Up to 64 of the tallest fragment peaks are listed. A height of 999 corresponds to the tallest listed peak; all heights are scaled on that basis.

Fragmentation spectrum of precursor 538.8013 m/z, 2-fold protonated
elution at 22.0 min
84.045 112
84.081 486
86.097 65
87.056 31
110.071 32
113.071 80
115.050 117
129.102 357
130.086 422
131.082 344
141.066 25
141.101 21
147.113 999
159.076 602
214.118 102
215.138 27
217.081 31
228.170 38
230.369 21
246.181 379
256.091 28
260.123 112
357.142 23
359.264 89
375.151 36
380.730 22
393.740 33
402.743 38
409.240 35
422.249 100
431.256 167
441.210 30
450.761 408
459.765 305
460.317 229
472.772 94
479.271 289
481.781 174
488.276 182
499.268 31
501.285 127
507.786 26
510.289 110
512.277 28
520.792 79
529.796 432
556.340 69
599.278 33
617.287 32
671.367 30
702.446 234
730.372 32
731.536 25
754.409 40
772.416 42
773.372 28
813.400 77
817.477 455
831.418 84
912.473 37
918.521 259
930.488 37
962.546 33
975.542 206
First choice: TGTDK[GG]TLVK
How sure: 0.99
Elemental formula: C45H81N13O17
Monoisotopic mass: 1075.5873 Da
Share of listed intensity explained: 80%
Backbone bonds with an ion: 8 of 8
Source protein: Coactosin-like protein (Cotl1, Q9CQI6)
Position in protein: 94-102
Measured neutral mass: 1075.588 Da
Assigned peaks: 147.113 [y_1]; 246.181 [y_2]; 359.264 [y_3]; 460.317 [y_4]; 702.446 [y_5]; 817.477 [y_6]; 409.240 [y_6(2+)]; 918.521 [y_7]; 459.765 [y_7(2+)]; 975.542 [y_8]; 488.276 [y_8(2+)]; 159.076 [b_2]; 260.123 [b_3]; 375.151 [b_4]; 617.287 [b_5]; 831.418 [b_7]; 930.488 [b_8]; 129.102 [y_1-H2O]; 130.086 [y_1-NH3]; 228.170 [y_2-H2O]; 450.761 [y_7-H2O(2+)]; 479.271 [y_8-H2O(2+)]; 141.066 [b_2-H2O]; 357.142 [b_4-H2O]; 599.278 [b_5-H2O]; 813.400 [b_7-H2O]; 912.473 [b_8-H2O]; 131.082 [a_2]; 529.796 [parent-H2O(2+)]; 215.138 [internal TL]; 217.081 [internal TD]; 556.340 [internal K[GG]TLV]; 84.081 [Imm-K-NH3]; 86.097 [Imm-L/I]

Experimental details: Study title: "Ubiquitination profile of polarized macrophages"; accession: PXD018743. Source species: Mus musculus. Proteolytic enzyme: trypsin. Setup: Q Exactive, HCD.